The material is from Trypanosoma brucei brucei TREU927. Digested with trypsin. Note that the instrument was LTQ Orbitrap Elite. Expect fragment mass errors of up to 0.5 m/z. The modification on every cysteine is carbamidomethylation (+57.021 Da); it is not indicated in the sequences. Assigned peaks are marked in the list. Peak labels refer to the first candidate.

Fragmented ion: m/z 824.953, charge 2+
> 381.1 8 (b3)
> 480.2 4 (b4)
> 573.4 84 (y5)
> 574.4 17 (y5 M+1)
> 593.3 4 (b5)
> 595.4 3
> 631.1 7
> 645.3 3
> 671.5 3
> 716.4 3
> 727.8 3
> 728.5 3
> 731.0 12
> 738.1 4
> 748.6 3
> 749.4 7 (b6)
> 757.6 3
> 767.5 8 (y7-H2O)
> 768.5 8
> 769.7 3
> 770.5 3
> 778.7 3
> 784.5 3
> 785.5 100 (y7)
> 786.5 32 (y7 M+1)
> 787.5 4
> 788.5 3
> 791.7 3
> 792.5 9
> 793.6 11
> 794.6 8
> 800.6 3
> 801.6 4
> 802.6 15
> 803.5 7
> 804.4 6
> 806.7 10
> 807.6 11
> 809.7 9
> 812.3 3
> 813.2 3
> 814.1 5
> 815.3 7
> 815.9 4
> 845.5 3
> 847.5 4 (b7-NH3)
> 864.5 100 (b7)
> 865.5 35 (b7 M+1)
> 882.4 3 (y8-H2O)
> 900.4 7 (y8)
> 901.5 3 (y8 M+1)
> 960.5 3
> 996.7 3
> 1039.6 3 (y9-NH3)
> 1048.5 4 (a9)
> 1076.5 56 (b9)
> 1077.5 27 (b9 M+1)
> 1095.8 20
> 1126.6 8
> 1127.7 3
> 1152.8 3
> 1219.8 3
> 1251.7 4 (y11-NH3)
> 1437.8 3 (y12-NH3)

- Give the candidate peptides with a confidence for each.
  GHWVLRDPDIAITR (highly likely)

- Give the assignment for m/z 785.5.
  Assignment for m/z 785.5: y7, i.e. the last 7 residues (PDIAITR), charge 1+.

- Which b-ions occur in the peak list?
  b3, b4, b5, b6, b7 and b9.

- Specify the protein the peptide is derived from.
  Uncharacterized protein (Tb06.4M18.320, Q584U9), residues 168 to 181.

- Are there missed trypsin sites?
  The missed-cleavage count is 1, with no cut after R6.